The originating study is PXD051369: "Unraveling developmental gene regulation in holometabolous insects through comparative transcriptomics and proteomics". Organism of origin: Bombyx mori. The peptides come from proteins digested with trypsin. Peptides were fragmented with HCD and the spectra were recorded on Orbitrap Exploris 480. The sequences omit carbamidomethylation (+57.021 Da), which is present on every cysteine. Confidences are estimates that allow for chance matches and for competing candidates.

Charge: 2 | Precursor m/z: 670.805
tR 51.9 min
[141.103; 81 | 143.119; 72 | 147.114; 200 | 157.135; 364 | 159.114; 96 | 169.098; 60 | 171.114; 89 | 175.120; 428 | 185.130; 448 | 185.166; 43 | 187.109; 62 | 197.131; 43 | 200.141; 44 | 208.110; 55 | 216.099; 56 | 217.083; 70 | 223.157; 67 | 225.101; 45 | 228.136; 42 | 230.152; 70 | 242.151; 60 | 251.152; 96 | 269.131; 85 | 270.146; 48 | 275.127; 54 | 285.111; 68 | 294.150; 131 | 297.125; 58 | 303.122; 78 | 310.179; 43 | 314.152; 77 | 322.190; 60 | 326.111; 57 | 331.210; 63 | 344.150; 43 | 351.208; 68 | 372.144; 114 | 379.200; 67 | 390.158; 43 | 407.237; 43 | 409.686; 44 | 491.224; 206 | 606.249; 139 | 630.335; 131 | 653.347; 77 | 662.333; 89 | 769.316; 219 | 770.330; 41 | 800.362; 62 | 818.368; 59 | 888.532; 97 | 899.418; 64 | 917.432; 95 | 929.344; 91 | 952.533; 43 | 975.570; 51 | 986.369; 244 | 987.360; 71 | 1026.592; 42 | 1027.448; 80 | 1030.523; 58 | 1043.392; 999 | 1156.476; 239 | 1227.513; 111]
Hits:
#1 IAIGGCYDSNDR, 0.99
PTMs: only the fixed ones; Theoretical neutral mass: 1339.5827 Da; Intensity explained: 53%; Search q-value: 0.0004; Source protein: Aldehyde dehydrogenase domain-containing protein (692988, A0A8R2M378); Location: 368-379; Taxon: Bombyx mori; Order not shown by the fragments: S9-D11
Marked peaks: 175.12 = y1, 491.22 = y4, 606.25 = y5, 769.32 = y6, 929.34 = y7, 986.37 = y8, 1043.39 = y9, 1156.48 = y10, 1227.51 = y11, 185.13 = b2, 157.14 = a2, 143.12 = int. IG-CO, 171.11 = int. IG, 228.14 = int. IGG, 242.15 = int. AIG